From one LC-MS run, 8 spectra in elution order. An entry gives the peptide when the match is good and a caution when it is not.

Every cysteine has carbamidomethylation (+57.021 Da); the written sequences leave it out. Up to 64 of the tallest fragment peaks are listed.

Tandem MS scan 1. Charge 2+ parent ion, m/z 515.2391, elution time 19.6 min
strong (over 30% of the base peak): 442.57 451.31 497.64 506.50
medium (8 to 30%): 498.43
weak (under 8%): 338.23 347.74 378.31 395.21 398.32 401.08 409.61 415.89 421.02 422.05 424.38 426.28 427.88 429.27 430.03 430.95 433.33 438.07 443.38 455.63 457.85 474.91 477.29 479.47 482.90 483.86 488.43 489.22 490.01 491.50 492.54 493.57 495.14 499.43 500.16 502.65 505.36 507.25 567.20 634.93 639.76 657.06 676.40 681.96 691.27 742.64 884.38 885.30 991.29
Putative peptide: no reliable match

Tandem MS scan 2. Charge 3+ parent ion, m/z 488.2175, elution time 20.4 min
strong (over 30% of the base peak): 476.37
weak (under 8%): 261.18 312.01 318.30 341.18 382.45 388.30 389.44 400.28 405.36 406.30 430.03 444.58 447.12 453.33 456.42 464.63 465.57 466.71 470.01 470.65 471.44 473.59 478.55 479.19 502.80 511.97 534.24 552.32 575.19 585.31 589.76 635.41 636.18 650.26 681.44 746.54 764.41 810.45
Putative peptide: EGVHFEETEEEK (confidence 90%)
Error: +3.2 ppm
From protein: Heat shock protein 83 (HSP83, P12861)
Fragment ions: 456.42 = b8-H2O(2+); 534.24 = y4; 318.30 = y5(2+)

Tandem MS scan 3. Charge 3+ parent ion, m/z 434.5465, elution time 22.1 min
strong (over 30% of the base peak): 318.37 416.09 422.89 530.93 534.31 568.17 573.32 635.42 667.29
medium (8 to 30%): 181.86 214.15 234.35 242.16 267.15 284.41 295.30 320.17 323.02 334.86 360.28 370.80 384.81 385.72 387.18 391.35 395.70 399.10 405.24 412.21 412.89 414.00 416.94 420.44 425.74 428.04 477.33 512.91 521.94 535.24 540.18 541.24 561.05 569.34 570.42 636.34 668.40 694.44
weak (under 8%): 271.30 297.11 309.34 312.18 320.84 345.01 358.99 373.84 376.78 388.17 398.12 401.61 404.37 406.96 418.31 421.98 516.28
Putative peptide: unassigned

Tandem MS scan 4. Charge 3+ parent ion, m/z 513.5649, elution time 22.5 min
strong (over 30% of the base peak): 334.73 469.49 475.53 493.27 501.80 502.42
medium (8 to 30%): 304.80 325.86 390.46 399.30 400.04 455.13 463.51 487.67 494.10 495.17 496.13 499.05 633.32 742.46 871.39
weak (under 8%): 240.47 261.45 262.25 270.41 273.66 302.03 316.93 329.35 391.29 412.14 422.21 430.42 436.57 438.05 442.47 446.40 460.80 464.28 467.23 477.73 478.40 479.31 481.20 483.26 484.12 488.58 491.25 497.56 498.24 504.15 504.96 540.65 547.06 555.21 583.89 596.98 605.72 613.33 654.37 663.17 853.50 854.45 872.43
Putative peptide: no reliable match

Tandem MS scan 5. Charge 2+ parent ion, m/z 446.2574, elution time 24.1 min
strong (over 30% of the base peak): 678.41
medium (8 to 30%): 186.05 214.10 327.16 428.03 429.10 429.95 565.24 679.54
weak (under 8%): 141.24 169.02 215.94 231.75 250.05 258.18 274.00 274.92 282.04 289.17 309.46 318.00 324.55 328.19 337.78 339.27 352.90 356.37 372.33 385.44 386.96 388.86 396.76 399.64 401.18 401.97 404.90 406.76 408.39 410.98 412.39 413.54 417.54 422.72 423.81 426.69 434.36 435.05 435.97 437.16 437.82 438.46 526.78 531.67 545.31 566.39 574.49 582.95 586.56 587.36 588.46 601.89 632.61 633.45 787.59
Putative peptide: NVLLYNR (confidence 45%)
Fragment ions: 678.41 = y5; 565.24 = y4; 186.05 = a2; 214.10 = b2; 327.16 = b3; 679.54 = y5 13C; 566.39 = y4 13C; 289.17 = y2

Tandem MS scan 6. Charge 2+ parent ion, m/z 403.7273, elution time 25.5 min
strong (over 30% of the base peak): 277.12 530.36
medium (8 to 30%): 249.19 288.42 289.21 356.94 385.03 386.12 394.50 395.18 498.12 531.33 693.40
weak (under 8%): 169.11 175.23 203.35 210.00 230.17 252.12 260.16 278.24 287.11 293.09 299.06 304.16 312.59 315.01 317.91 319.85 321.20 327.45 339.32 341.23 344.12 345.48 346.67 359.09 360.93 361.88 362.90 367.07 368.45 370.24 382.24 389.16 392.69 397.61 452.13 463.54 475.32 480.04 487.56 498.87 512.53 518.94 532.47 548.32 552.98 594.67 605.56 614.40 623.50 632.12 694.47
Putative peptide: no reliable match

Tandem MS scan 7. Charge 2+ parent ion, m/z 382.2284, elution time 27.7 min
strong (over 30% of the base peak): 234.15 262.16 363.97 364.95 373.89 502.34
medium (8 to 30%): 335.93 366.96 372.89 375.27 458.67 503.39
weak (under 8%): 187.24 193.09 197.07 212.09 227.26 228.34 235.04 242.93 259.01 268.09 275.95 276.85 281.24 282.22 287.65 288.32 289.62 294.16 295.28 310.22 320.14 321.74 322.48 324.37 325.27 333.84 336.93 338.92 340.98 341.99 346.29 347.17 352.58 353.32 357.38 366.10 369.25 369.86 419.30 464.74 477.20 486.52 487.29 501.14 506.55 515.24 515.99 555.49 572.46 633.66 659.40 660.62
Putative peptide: no peptide assigned

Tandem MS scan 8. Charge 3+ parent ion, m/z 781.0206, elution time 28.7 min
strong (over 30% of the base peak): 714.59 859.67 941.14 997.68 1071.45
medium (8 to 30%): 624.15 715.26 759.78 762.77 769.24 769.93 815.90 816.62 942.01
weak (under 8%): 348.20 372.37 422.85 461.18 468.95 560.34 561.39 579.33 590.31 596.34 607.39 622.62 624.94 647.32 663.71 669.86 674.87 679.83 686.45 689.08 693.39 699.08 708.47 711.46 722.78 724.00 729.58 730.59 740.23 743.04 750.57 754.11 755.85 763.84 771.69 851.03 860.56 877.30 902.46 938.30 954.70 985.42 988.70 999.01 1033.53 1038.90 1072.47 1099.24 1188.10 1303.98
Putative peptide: AEM[+15.9949]LYSGESNPDEKYYMGIK (confidence 90%)
Error: +4.7 ppm
From protein: Elongation factor 2 (Tb10.70.2650, Q38BE4)
Fragment ions: 859.67 = y15(2+); 941.14 = y16(2+); 997.68 = y17(2+); 1071.45 = y18(2+); 714.59 = y18(3+); 815.90 = y14(2+); 624.15 = b5; 348.20 = b3; 693.39 = b6-H2O; 902.46 = y7; 461.18 = b4

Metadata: Source organism: Trypanosoma brucei. The study examines whether the Trypanosoma brucei zinc-finger protein UMSBP2 acts as a chromatin remodeler. Proteins binding UMSBP2 were captured from cell lysate on an affinity column carrying UMSBP2, eluted with high salt, separated by SDS-PAGE, and gel bands were identified by LC-MS/MS. Sample details: material: cell lysate; treatment: affinity pull-down with TbUMSBP2 bait; extract: high-salt eluate, SDS-PAGE gel band, tryptic digest. The protease here was trypsin. Instrument = LTQ Orbitrap; fragmentation = CID. Fragment m/z values are accurate only to about 0.5.